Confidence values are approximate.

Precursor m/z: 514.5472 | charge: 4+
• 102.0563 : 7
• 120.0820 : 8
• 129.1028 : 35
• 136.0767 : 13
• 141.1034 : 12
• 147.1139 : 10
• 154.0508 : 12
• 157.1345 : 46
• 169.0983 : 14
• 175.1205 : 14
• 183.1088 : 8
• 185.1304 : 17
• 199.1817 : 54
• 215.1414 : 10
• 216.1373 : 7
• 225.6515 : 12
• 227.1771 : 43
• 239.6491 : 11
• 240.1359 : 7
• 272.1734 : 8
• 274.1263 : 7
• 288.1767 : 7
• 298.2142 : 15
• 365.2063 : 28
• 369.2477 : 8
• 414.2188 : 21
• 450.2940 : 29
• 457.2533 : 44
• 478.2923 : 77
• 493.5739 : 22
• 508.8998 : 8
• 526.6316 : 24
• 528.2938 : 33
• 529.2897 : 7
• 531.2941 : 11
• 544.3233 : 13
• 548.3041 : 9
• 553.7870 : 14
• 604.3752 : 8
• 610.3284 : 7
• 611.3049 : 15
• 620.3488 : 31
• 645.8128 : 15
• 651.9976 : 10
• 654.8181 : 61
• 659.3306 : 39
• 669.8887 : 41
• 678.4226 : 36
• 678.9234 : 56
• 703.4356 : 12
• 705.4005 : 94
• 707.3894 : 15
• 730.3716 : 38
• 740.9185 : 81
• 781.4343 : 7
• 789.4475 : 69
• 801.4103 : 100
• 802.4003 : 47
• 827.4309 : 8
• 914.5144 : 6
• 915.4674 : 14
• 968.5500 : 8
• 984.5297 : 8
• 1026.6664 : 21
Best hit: RHALPAAVVRPENLEQVR
Chance of being right: 99%
Not ruled out: none
Modified residues: none
Formula: C89H151N31O25
Calculated monoisotopic mass: 2054.1497 Da
Error: +4.8 ppm
Residues whose order the peaks leave open: R1-A3, V9-R10, P11-L14, E15-V17
Matched peaks: imm(E) = 102.0563, y1 = 175.1205, b3(2+) = 183.1088, b4(2+) = 239.6491, internal-PAA = 240.1359, b5(2+) = 288.1767, b3 = 365.2063, a4 = 450.2940, b4 = 478.2923, y14(3+) = 526.6316, y4 = 531.2941, y10(2+) = 620.3488, y11(2+) = 669.8887, y12(2+) = 705.4005, y13(2+) = 740.9185, y14(2+) = 789.4475, y8 = 984.5297
Further peaks fit a co-eluting peptide: LLAAMAPANR (2+), giving b2 = 227.1771, b3 = 298.2142, y4 = 457.2533, y5 = 528.2938, y6 = 659.3306, y7 = 730.3716, y8 = 801.4103

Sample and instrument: Sample conditions: material: cells; genotype: wild type; treatment: electron donor: methanol; dose: 20 mM; medium: sulfate basal medium with cobalt and vitamin B12; time: mid-exponential phase. Digestion: trypsin. Mass spectrometer Orbitrap Exploris 480, fragmentation HCD.